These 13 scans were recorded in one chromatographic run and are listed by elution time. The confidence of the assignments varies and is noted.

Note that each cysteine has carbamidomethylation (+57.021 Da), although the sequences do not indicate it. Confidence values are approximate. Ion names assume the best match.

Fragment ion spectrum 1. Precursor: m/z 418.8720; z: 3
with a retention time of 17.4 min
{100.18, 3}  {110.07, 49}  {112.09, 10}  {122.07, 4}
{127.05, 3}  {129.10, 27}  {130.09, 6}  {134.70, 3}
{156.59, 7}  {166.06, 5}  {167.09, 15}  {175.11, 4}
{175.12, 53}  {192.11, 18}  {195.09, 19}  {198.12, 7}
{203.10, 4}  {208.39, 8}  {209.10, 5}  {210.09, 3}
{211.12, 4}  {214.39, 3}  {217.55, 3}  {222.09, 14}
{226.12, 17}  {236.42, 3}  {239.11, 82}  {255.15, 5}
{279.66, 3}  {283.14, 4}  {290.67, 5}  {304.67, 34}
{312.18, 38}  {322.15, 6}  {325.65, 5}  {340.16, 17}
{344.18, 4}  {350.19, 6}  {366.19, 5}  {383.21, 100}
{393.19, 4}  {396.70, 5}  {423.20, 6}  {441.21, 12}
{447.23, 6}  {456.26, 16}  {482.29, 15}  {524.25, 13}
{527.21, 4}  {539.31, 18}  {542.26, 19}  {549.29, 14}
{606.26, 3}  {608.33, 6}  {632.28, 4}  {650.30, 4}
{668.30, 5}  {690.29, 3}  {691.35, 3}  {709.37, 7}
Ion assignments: -
Peptide candidates: unassigned

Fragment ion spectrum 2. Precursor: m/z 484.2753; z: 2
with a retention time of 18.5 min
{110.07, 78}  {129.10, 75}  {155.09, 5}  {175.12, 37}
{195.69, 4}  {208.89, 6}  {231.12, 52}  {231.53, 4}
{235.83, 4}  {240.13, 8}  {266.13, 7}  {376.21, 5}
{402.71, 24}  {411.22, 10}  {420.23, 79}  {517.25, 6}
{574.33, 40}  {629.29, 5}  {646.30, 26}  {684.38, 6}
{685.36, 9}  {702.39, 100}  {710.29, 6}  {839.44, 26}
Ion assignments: y1 +R = 175.12, y5 = 574.33, y6 +Q = 702.39, y7 +H = 839.44, y7++ = 420.23, y6-H2O = 684.38, y6-NH3 = 685.36, y7-H2O++ = 411.22, b3-H2O = 376.21, internal HQ = 266.13, Imm-H = 110.07
Peptide candidates:
1) KHQTNLAR, probability 0.90

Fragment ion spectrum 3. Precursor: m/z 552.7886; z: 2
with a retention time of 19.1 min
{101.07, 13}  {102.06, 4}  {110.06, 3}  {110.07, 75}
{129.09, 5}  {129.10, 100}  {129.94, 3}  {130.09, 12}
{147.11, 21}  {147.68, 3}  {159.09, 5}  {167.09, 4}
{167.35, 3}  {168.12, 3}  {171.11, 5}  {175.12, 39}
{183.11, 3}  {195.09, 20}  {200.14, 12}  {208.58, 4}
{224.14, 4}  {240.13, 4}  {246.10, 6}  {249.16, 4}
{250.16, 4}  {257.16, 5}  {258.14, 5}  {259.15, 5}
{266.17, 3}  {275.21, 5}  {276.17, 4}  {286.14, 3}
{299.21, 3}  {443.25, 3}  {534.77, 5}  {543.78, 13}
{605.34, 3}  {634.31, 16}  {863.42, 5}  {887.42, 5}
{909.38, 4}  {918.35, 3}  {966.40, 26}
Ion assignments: -
Peptide candidates: no reliable match

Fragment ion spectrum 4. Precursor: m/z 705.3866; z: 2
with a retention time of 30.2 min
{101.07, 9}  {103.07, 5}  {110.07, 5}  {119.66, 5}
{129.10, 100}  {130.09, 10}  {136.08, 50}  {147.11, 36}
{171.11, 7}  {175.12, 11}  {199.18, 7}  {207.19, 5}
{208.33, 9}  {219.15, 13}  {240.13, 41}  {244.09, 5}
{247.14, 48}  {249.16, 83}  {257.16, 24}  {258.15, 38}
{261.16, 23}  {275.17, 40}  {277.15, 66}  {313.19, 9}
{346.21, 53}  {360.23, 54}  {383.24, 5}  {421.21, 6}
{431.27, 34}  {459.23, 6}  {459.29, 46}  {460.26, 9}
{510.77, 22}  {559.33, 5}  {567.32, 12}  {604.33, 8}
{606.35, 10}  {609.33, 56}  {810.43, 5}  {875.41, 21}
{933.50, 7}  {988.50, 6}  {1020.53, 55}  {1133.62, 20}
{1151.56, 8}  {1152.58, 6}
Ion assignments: y1 +K = 147.11, y5 = 604.33, y8 +NSK = 933.50, y9 +S = 1020.53, y9++ = 510.77, y10 +I = 1133.62, y10++ = 567.32, b2 +YL = 277.15, y1-H2O = 129.10, y1-NH3 = 130.09, a2 = 249.16, Imm-Q = 101.07, Imm-Y = 136.08
Peptide candidates:
1) YLISNSKDQTIK, probability 0.85
Further peaks fit a co-eluting peptide: EKYIDQEELNK/2 at m/z 704.85, with b2 = 258.15, y2 = 261.16, b3 = 421.21, y7 = 875.41, y8 = 988.50, y9 = 1151.56

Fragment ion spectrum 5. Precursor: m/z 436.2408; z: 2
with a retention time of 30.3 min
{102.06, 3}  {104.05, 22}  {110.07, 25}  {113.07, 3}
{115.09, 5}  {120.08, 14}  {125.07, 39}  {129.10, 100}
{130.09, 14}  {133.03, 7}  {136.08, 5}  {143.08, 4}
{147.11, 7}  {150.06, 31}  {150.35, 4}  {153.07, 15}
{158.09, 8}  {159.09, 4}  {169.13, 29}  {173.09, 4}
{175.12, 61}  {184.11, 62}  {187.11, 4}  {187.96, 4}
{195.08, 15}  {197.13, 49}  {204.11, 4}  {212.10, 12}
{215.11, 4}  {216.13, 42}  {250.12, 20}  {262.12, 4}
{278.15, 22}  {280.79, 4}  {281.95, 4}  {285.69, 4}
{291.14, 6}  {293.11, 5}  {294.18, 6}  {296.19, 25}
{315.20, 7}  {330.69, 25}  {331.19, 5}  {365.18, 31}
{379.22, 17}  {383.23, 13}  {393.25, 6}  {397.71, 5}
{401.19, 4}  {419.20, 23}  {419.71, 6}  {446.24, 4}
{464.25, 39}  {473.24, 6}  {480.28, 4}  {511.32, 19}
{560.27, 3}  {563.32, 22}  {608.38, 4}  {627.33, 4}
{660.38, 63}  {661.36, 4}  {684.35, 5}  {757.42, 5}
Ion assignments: y1 +M = 150.06, y2 +K = 278.15, y3 +S = 365.18, y4 +V = 464.25, y5 +V = 563.32, y6 +P = 660.38, y6++ = 330.69, y7++ +P = 379.22, b2 +NP = 212.10, y4-H2O = 446.24, b2-NH3 = 195.08, b3-H2O = 291.14, a2 = 184.11, internal PPV = 294.18, internal PVV = 296.19, internal VSK = 315.20, internal PPVV = 393.25, internal PPVVS = 480.28, internal PVVSK = 511.32, internal PPVVSK = 608.38, Imm-M = 104.05
Peptide candidates:
1) NPPVVSKM, probability 0.99

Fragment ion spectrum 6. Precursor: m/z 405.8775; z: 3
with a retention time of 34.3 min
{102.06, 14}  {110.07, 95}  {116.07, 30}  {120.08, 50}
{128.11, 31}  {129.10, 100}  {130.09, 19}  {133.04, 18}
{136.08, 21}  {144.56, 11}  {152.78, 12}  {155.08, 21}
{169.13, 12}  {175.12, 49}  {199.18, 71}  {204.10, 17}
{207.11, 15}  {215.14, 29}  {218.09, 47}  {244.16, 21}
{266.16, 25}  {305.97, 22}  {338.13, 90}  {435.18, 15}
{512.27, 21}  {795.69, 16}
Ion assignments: -
Peptide candidates: no peptide assigned

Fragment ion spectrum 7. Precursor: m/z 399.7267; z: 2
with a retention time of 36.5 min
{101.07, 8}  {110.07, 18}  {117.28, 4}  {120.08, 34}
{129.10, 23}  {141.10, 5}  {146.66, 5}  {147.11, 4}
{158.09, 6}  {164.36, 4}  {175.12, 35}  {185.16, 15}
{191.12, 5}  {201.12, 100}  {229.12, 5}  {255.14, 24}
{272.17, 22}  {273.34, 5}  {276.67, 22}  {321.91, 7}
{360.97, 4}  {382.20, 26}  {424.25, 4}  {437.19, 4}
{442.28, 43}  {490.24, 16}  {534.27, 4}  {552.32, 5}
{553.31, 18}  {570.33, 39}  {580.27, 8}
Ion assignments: y1 +R = 175.12, y2 +P = 272.17, y4 +GL = 442.28, y5 +Q = 570.33, b2 +DI = 229.12, y1-NH3 = 158.09, y2-NH3 = 255.14, y5-NH3 = 553.31, a2 = 201.12, Imm-Q = 101.07
Peptide candidates:
1) DIQGLPR, probability 0.80

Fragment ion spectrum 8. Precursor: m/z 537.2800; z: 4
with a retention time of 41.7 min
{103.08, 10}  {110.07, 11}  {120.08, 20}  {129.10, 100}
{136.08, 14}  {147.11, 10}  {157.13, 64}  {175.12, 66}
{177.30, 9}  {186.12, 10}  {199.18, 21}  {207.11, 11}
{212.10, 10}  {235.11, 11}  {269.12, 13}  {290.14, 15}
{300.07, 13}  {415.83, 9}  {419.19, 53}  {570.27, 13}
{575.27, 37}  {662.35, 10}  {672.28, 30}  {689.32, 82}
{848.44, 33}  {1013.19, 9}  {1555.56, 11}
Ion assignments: -
Peptide candidates: not identified

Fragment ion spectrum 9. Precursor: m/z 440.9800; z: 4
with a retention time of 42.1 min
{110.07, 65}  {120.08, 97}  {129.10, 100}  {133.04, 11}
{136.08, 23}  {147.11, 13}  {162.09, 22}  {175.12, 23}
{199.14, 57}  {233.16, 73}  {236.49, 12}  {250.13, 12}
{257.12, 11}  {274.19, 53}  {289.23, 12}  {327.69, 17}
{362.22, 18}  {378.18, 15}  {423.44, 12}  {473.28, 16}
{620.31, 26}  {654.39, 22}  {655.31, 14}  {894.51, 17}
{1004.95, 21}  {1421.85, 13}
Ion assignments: -
Peptide candidates: unidentified

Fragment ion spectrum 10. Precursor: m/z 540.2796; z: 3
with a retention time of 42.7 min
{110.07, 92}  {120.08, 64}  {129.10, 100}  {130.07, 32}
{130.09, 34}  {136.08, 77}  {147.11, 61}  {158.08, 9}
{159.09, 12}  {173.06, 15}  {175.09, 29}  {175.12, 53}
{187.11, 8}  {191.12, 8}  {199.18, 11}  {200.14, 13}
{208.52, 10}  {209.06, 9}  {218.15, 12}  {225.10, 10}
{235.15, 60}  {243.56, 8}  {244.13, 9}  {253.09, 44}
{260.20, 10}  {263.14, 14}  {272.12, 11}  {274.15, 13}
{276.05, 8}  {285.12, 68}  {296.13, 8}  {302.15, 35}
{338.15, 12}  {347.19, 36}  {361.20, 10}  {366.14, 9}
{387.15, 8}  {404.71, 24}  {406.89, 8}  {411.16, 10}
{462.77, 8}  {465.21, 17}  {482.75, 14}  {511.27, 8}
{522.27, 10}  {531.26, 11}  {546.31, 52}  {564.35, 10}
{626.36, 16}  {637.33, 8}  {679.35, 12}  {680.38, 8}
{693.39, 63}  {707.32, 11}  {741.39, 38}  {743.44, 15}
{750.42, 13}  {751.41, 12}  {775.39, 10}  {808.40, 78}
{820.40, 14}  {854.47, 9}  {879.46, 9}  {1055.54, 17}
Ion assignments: -
Peptide candidates: none found

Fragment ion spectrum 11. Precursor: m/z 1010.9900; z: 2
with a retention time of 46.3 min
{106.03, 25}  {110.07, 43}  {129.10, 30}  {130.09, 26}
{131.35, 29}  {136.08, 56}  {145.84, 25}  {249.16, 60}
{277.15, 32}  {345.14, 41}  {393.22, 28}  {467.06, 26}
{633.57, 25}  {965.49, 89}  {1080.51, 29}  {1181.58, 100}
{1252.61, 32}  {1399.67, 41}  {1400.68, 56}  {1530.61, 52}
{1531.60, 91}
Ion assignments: -
Peptide candidates: unknown

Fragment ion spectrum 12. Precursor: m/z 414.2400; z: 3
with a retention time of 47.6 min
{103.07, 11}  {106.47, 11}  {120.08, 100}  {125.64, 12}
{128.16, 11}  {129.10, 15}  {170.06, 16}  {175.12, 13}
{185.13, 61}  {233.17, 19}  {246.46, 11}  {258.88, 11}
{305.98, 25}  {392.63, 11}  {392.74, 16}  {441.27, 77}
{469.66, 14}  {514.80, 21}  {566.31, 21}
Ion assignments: -
Peptide candidates: unidentified

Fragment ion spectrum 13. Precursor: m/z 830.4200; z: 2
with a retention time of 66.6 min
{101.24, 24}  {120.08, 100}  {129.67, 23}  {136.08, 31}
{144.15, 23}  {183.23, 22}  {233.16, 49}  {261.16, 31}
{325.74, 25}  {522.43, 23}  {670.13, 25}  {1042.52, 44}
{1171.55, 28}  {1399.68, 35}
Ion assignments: y8 = 1042.52, y9 +E = 1171.55, y11 +VE = 1399.68, b2 +IF = 261.16, a2 = 233.16, Imm-F = 120.08, Imm-Y = 136.08
Peptide candidates:
1) IFVEESIYEEFVR, probability 0.80

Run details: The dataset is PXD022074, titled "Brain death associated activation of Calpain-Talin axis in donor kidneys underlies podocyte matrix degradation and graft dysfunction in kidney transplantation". organism=Homo sapiens. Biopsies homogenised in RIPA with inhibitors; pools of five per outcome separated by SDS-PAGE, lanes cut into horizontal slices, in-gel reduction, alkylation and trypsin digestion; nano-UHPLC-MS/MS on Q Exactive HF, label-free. The sample was digested using trypsin. The mass spectrometer was Q Exactive HF.